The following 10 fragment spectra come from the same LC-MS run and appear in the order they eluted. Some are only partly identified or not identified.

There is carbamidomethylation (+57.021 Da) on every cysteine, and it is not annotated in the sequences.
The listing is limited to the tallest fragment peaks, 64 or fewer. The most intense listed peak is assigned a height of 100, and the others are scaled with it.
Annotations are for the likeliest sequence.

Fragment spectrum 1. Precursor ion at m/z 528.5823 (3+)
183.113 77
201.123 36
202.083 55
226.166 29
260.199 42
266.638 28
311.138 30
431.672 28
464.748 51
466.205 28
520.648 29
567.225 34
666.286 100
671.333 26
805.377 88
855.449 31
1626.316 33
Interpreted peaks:
260.199 y2 +LK
805.377 y7
567.225 b5
666.286 b6 +V
Candidate peptides:
- GEHENVINSNDDLK - good
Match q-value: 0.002

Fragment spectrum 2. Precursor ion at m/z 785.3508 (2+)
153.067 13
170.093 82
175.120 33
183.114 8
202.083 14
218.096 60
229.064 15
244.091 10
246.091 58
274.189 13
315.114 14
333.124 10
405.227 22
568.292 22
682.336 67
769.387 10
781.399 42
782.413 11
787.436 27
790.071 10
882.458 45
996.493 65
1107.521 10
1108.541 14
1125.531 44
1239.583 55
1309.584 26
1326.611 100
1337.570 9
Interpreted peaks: no assignments
Candidate peptides: unidentified

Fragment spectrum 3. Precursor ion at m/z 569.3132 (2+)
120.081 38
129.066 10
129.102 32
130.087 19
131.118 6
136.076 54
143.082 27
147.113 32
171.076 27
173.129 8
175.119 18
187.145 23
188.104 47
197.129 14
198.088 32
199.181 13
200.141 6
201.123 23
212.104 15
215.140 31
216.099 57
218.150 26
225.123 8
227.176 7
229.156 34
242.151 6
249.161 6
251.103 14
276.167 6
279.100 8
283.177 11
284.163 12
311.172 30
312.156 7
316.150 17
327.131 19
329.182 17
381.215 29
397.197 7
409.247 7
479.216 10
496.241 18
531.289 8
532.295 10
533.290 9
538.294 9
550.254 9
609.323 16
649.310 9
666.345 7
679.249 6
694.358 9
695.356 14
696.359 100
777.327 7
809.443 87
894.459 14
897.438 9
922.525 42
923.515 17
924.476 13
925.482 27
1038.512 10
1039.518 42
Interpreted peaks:
147.113 y1 +K
218.150 y2 +A
381.215 y3 +Y
496.241 y4 +D
609.323 y5 +L
696.359 y6 +S
809.443 y7 +I
922.525 y8 +L
216.099 b2 +NT
329.182 b3 +L
129.102 y1-H2O
130.087 y1-NH3
200.141 y2-H2O
201.123 y2-NH3
479.216 y4-NH3
198.088 b2-H2O
311.172 b3-H2O
312.156 b3-NH3
188.104 a2
187.145 int(TL-CO)
197.129 int(TL-H2O)
199.181 int(LI-CO)
215.140 int(TL)
227.176 int(LI)
251.103 int(DY-CO)
279.100 int(DY)
316.150 int(SLD)
136.076 imm Y
Candidate peptides:
- NTLISLDYAK - firm
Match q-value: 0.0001

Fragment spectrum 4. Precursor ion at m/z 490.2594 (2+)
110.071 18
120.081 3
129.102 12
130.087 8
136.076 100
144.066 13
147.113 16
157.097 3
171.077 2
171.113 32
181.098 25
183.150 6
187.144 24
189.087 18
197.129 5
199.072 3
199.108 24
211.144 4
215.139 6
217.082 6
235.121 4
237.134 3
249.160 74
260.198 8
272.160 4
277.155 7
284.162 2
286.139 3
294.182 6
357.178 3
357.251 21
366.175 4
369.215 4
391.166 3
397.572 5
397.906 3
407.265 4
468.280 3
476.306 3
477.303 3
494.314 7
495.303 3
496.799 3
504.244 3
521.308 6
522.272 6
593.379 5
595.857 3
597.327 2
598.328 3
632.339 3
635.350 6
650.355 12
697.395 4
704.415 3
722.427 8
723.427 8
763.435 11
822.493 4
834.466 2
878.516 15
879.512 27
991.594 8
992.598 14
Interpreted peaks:
147.113 y1 +K
260.198 y2 +L
407.265 y3 +F
521.308 y4 +N
650.355 y5 +E
763.435 y6 +L
217.082 b2 +DT
129.102 y1-H2O
130.087 y1-NH3
632.339 y5-H2O
199.072 b2-H2O
189.087 a2
120.081 imm F
Candidate peptides:
- DTLENFLK - good
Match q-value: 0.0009
Probable second peptide in the scan: YIPTLGVEVHPLK (3+, m/z 489.29): b2 277.155, y3 357.251, y5 593.379, y8 878.516, y9 991.594

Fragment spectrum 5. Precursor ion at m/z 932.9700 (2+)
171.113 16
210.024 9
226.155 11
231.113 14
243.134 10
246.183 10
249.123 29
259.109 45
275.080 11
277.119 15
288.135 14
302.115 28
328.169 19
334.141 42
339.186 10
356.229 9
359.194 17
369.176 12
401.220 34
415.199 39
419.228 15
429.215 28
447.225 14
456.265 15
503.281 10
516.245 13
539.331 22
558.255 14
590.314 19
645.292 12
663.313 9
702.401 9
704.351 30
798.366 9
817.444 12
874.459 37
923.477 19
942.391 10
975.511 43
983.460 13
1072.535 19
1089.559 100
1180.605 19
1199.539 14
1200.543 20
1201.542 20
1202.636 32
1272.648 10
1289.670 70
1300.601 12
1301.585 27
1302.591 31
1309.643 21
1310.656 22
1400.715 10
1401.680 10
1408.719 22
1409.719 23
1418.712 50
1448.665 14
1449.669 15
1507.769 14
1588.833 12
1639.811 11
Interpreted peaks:
246.183 y2 +VK
503.281 y4 +EQ
590.314 y5 +S
704.351 y6 +N
817.444 y7 +L
874.459 y8 +G
975.511 y9 +T
1089.559 y10 +N
1202.636 y11 +I
1289.670 y12 +S
1418.712 y13 +E
1588.833 y15 +GL
277.119 b2 +EF
334.141 b3 +G
447.225 b4 +L
356.229 y3-H2O
1072.535 y10-NH3
1272.648 y12-NH3
1400.715 y13-H2O
1401.680 y13-NH3
259.109 b2-H2O
429.215 b4-H2O
558.255 b5-H2O
645.292 b6-H2O
249.123 a2
419.228 a4
171.113 int(GL)
243.134 int(LE)
Candidate peptides:
- EFGLESINTGLNSEQVK - firm
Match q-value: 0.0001

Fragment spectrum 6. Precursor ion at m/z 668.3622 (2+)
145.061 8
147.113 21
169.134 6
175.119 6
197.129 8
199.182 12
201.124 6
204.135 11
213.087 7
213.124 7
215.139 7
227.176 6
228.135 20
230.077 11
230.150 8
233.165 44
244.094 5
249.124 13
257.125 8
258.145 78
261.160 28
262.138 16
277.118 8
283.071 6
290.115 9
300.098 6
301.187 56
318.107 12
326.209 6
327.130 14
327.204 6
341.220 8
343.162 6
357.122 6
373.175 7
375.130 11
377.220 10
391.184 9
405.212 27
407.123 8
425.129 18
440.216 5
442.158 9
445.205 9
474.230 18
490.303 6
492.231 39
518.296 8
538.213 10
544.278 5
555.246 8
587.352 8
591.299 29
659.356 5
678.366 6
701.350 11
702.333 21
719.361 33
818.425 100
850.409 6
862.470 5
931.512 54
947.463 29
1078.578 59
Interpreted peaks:
147.113 y1 +K
262.138 y2 +D
391.184 y3 +E
492.231 y4 +T
591.299 y5 +V
719.361 y6 +Q
818.425 y7 +V
931.512 y8 +I
1078.578 y9 +F
145.061 b2 +SG
258.145 b3 +I
405.212 b4 +F
518.296 b5 +I
373.175 y3-H2O
701.350 y6-H2O
702.333 y6-NH3
230.150 a3
377.220 a4
490.303 a5
659.356 precursor-H2O²⁺
201.124 int(VT)
228.135 int(VQ)
233.165 int(IF-CO)
261.160 int(IF)
327.204 int(VQV)
341.220 int(IVQ)
Candidate peptides:
- SGIFIVQVTEDK - firm
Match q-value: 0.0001

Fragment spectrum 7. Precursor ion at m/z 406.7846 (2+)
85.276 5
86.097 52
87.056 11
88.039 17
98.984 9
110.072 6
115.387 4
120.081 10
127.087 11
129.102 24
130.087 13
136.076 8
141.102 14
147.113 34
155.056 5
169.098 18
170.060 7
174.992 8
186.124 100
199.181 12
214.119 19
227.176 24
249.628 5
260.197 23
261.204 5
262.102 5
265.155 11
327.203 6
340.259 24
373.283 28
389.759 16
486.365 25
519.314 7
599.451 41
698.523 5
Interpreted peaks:
147.113 y1 +K
260.197 y2 +L
373.283 y3 +L
486.365 y4 +I
599.451 y5 +L
698.523 y6 +V
214.119 b2 +NV
327.203 b3 +L
129.102 y1-H2O
130.087 y1-NH3
87.056 a1
186.124 a2
199.181 int(LI-CO)
227.176 int(LI)
340.259 int(LIL)
86.097 imm L/I
Candidate peptides:
- NVLILLK - firm
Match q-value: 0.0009

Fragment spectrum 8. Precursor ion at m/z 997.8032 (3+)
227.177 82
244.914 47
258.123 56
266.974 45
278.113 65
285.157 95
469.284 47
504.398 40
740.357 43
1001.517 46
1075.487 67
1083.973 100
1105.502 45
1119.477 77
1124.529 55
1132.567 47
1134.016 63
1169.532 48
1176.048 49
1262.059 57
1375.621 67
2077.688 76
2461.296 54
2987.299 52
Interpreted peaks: no assignments
Candidate peptides: no reliable match

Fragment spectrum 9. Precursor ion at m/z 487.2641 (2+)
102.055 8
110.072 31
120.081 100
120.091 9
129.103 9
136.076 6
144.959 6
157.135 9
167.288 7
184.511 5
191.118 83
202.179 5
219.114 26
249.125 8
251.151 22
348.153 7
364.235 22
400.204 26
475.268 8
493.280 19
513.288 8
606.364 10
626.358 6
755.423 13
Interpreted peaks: no assignments
Candidate peptides: unidentified

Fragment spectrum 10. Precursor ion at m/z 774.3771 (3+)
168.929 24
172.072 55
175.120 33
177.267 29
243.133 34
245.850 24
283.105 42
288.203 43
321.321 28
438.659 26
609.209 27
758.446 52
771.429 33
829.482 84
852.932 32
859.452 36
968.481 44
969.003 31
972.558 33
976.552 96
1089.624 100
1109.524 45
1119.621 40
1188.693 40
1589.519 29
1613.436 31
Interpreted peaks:
175.120 y1 +R
288.203 y2 +L
758.446 y6
829.482 y7 +A
976.552 y8 +F
1089.624 y9 +L
1188.693 y10 +V
771.429 y13²⁺ +SEH
172.072 b2 +NG
Candidate peptides:
- NGNTDDYSEHVLFAEVLELR - good
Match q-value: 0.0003

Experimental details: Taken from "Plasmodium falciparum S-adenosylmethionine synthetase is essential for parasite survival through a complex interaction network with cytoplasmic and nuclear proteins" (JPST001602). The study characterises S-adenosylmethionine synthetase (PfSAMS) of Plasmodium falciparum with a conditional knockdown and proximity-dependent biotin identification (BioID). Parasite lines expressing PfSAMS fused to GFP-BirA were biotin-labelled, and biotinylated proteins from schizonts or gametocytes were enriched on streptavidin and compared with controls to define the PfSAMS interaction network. Recorded for this sample: organism: Plasmodium falciparum; strain: NF54; extract: streptavidin pull-down of biotinylated proteins; method: nanoLC-MS/MS Orbitrap Exploris 480 DDA positive mode. Digest: trypsin. The experiment used HCD for fragmentation.